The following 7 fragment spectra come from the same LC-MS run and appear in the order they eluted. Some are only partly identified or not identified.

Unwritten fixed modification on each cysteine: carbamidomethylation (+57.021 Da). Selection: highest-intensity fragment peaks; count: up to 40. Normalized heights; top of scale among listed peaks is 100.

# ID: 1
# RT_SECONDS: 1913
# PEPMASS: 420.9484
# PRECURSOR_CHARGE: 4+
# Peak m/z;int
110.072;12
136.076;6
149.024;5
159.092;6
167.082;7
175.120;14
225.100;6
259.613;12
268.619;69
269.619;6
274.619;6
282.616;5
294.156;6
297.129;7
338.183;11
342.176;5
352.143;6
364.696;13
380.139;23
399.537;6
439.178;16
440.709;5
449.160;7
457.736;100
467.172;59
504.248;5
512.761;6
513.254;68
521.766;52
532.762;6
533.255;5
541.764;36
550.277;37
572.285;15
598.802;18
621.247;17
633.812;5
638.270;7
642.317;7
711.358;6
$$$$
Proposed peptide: EMHSPGQWRSFYR
Conf.: confident, 99%
Mass error: +1.1 ppm
Share of listed intensity explained: 75%
Source protein: Decapping and exoribonuclease protein (DXO, O77932)
Taxon: Homo sapiens
Order not shown by the fragments: E1-H3, S10-F11
Fragment annotation: 110.07 [Imm-H], 136.08 [Imm-Y], 159.09 [Imm-W], 175.12 [y1], 225.10 [int(HS)], 282.62 [b5-H2O^2], 338.18 [y2], 364.70 [y5^2], 380.14 [b3-H2O], 399.54 [y9^3], 457.74 [y6^2], 467.17 [b4-H2O], 512.76 [y7-H2O^2], 513.25 [y7-NH3^2], 521.77 [y7^2], 541.76 [y8-NH3^2], 550.28 [y8^2], 572.29 [y4], 598.80 [y9^2], 621.25 [b6-H2O], 633.81 [y10-NH3^2], 642.32 [y10^2], 711.36 [y5-NH3]

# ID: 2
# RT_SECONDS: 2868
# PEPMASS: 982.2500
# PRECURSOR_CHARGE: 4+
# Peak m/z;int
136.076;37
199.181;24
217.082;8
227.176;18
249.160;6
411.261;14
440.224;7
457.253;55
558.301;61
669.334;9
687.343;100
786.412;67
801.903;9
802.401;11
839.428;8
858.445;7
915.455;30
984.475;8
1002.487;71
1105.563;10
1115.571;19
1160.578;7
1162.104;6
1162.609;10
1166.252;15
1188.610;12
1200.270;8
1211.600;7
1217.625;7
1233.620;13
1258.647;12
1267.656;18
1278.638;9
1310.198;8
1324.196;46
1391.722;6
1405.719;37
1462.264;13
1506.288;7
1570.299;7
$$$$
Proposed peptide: LLTTPYERQEGWQLAASRFQGTLYLSEVETPNAR selected as M+1
Conf.: fairly confident, 90%
Share of listed intensity explained: 94%
Source protein: Decapping and exoribonuclease protein (DXO, O77932)
Taxon: Homo sapiens
Order not shown by the fragments: P5-Q13, A15-F19, G21-T22, P31-R34
Fragment annotation: 136.08 [Imm-Y], 199.18 [a2], 217.08 [int(SE)], 227.18 [b2], 411.26 [b4-H2O], 440.22 [y4-NH3], 457.25 [y4], 558.30 [y5], 669.33 [y6-H2O], 687.34 [y6], 786.41 [y7], 801.90 [b13^2], 802.40 [b13^2 iso1], 839.43 [y15^2], 858.45 [b14^2], 915.46 [y8], 1002.49 [y9], 1105.56 [y20^2], 1115.57 [y10], 1162.10 [y21^2], 1162.61 [y21^2 iso1], 1166.25 [y30^3], 1188.61 [b20^2], 1217.63 [y22-NH3^2], 1233.62 [y32^3], 1258.65 [b22-H2O^2], 1267.66 [b22^2], 1278.64 [y11], 1324.20 [b23^2], 1391.72 [y12], 1405.72 [b24^2], 1462.26 [b25^2], 1570.30 [b27^2]

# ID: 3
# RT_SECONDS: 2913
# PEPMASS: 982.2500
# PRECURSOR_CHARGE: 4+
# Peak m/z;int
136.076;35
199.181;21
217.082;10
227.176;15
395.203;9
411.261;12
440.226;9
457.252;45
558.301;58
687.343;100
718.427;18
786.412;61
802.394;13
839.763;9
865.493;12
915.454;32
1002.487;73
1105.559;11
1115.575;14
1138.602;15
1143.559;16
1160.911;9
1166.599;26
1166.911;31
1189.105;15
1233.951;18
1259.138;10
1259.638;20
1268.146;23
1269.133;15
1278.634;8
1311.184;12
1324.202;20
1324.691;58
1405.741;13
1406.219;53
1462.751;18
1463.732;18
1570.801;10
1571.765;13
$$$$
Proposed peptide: LLTTPYERQEGWQ(+0.98)LAASRFQGTLYLSEVETPNAR
Conf.: tentative, 45%
Other contenders: LLTTPYERQ(+0.98)EGWQLAASRFQGTLYLSEVETPNAR [tentative, 45%]
The doubt is over which residue is modified.
Source protein: Decapping and exoribonuclease protein (DXO, O77932)
Taxon: Homo sapiens
Fragment annotation, taking the likeliest candidate: 136.08 [Imm-Y], 199.18 [a2], 217.08 [int(SE)], 227.18 [b2], 411.26 [b4-H2O], 440.23 [y4-NH3], 457.25 [y4], 558.30 [y5], 687.34 [y6], 786.41 [y7], 802.39 [b13^2], 915.45 [y8], 1002.49 [y9], 1105.56 [y20^2], 1115.58 [y10], 1189.11 [b20^2], 1233.95 [y32^3], 1259.14 [b22-H2O^2], 1259.64 [b22-H2O^2 iso1], 1268.15 [b22^2], 1278.63 [y11], 1324.69 [b23^2], 1406.22 [b24^2], 1462.75 [b25^2], 1570.80 [b27^2]

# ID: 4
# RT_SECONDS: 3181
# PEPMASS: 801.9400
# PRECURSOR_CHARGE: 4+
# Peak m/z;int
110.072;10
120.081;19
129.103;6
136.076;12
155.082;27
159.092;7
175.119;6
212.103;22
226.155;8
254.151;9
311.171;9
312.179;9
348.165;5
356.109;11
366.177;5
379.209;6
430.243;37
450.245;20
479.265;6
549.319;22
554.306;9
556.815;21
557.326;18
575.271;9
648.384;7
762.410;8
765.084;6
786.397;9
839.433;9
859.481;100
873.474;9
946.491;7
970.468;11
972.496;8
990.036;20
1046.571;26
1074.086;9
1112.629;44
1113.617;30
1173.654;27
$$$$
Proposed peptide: SFYRHKLLKWWAQSFLPGVPNVVAGFR selected as M+1
Conf.: fairly confident, 90%
Share of listed intensity explained: 66%
Source protein: Decapping and exoribonuclease protein (DXO, O77932)
Taxon: Homo sapiens
Order not shown by the fragments: S1-F15, P17-V19, P20-N21, G25-F26
Fragment annotation: 110.07 [Imm-H], 120.08 [Imm-F], 136.08 [Imm-Y], 155.08 [int(PG)], 159.09 [Imm-W], 175.12 [y1], 212.10 [int(PN)], 254.15 [int(PGV)], 311.17 [int(VPN)], 379.21 [y3], 430.24 [y8^2], 450.25 [y4], 549.32 [y5], 556.82 [y11^2], 648.38 [y6], 859.48 [y8], 990.04 [b15^2], 1046.57 [b16^2], 1112.63 [y11]

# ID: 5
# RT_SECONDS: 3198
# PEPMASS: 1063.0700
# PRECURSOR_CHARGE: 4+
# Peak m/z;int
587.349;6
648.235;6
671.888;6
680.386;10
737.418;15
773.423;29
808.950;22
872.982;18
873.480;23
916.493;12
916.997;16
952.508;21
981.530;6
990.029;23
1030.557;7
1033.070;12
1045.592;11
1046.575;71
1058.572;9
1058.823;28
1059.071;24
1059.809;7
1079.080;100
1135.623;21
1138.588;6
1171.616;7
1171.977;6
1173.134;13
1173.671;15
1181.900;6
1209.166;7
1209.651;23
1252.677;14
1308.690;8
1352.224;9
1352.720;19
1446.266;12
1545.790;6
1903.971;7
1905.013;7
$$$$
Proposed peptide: SFYRHKLLKWWAQSFLPGVPNVVAGFRNPDGFVSSLK selected as M+1
Conf.: fairly confident, 90%
Share of listed intensity explained: 83%
Source protein: Decapping and exoribonuclease protein (DXO, O77932)
Taxon: Homo sapiens
Order not shown by the fragments: S1-L8, G18-V19, P20-D30, F32-K37
Fragment annotation: 587.35 [b9^2], 680.39 [y6], 737.42 [y7], 773.42 [b11^2], 808.95 [b12^2], 872.98 [b13^2], 873.48 [b13^2 iso1], 916.49 [b14^2], 917.00 [b14^2 iso1], 952.51 [y18^2], 981.53 [b15-NH3^2], 990.03 [b15^2], 1030.56 [y20^2], 1045.59 [b8], 1046.58 [b16^2], 1058.57 [prec-NH3^4], 1058.82 [prec-NH3^4 iso1], 1059.07 [prec-NH3^4 iso2], 1079.08 [y21^2], 1135.62 [y22^2], 1173.13 [b19^2], 1173.67 [b9], 1209.17 [y23^2], 1252.68 [y24^2], 1352.22 [y26^2], 1352.72 [y26^2 iso1], 1903.97 [y18]

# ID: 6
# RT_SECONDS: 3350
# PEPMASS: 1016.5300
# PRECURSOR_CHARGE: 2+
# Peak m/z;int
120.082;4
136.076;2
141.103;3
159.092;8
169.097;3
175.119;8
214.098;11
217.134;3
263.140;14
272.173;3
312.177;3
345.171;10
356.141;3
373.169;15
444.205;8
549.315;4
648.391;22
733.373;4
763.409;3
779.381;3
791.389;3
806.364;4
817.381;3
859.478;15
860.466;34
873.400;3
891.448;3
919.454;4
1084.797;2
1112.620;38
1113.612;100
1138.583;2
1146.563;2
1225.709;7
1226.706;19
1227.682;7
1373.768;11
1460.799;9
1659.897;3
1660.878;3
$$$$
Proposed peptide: WWAQSFLPGVPN(+0.98)VVAGFR
Conf.: confident, 99%
Mass error: +4.3 ppm
Share of listed intensity explained: 65%
Source protein: Decapping and exoribonuclease protein (DXO, O77932)
Taxon: Homo sapiens
Order not shown by the fragments: P8-V10, V14-F17
Fragment annotation: 120.08 [Imm-F], 159.09 [Imm-W], 175.12 [y1], 345.17 [a2], 373.17 [b2], 444.21 [b3], 549.32 [y5], 648.39 [y6], 763.41 [y7], 806.36 [b6], 860.47 [y8], 919.45 [b7], 1113.61 [y11], 1226.71 [y12], 1373.77 [y13], 1460.80 [y14], 1659.90 [y16]

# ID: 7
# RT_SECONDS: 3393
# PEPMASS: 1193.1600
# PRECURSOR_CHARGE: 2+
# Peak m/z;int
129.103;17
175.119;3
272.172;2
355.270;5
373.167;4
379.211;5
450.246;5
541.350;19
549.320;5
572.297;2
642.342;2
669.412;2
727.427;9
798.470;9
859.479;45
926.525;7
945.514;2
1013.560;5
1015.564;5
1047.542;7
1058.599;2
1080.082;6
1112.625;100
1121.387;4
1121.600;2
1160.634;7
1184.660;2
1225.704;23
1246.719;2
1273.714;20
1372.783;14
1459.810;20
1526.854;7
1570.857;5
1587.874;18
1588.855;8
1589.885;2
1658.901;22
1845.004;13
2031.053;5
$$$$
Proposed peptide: LLKWWAQSFLPGVPNVVAGFR
Conf.: confident, 99%
Mass error: -4.3 ppm
Share of listed intensity explained: 89%
Source protein: Decapping and exoribonuclease protein (DXO, O77932)
Taxon: Homo sapiens
Order not shown by the fragments: G12-V13, P14-V16, G19-F20
Fragment annotation: 175.12 [y1], 355.27 [b3], 373.17 [int(WW)], 379.21 [y3], 450.25 [y4], 541.35 [b4], 549.32 [y5], 572.30 [int(KWWA)], 727.43 [b5], 798.47 [b6], 859.48 [y8], 926.53 [b7], 1013.56 [b8], 1015.56 [y10], 1080.08 [y19^2], 1112.63 [y11], 1160.63 [b9], 1184.66 [prec-NH3^2], 1225.70 [y12], 1273.71 [b10], 1372.78 [y13], 1459.81 [y14], 1526.85 [b13], 1570.86 [y15-NH3], 1587.87 [y15], 1658.90 [y16], 1845.00 [y17], 2031.05 [y18]

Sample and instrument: Taxon: Homo sapiens. The digesting enzyme was trypsin. MS2 fragmentation method: HCD.